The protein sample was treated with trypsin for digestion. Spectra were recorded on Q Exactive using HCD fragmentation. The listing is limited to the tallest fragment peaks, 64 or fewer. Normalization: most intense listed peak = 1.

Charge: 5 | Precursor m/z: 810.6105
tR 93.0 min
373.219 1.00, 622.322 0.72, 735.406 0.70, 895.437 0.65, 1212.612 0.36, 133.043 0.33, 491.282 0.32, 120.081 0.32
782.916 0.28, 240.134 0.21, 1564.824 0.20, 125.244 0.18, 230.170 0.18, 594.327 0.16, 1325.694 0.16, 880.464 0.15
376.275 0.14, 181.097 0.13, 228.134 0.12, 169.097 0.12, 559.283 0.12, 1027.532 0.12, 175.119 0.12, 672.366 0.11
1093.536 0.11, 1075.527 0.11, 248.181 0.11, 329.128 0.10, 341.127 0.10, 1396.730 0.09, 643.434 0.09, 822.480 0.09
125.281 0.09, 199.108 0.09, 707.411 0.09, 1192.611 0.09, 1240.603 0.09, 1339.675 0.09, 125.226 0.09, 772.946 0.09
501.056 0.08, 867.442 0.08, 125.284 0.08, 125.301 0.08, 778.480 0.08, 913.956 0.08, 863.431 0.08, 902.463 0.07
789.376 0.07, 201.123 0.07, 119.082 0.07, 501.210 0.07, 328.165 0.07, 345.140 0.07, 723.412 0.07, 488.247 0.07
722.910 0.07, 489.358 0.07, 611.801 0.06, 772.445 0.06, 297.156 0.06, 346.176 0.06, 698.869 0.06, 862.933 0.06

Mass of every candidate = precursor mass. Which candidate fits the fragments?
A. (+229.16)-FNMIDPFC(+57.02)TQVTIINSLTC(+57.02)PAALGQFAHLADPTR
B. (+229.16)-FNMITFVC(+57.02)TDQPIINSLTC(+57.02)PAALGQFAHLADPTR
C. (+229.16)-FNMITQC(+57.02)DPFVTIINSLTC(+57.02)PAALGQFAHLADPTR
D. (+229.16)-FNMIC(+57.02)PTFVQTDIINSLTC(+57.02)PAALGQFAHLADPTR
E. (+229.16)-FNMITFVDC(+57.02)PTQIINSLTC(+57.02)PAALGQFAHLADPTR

Best fit: D
The number of matched b and y ions is 17 for A, 17 for B, 17 for C, 21 for D and 17 for E.

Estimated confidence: 0.99
Interpreted peaks:
| m/z | ion |
|---|---|
| 175.119 | y1 |
| 373.219 | y3 |
| 488.247 | y4 |
| 559.283 | y5 |
| 672.366 | y6 |
| 880.464 | y8 |
| 1027.532 | y9 |
| 1212.612 | y11 |
| 1325.694 | y12 |
| 1396.730 | y13 |
| 698.869 | y13++ |
| 1564.824 | y15 |
| 782.916 | y15++ |
| 862.933 | y16++ |
| 491.282 | b2 |
| 622.322 | b3 |
| 735.406 | b4 |
| 895.437 | b5 |
| 1093.536 | b7 |
| 1240.603 | b8 |
| 1339.675 | b9 |
| 863.431 | y8-NH3 |
| 1075.527 | b7-H2O |
| 594.327 | a3 |
| 707.411 | a4 |
| 867.442 | a5 |
| 169.097 | internal PA |
| 181.097 | internal PT-H2O |
| 199.108 | internal PT |
| 201.123 | internal SL |
| 228.134 | internal VQ |
| 240.134 | internal PAA |
| 328.165 | internal PTF-H2O |
| 329.128 | internal C(+57.02)PA |
| 345.140 | internal QTD |
| 346.176 | internal PTF |
| 120.081 | immonium F |
| 133.043 | immonium C(cam) |
| 230.170 | whole tag |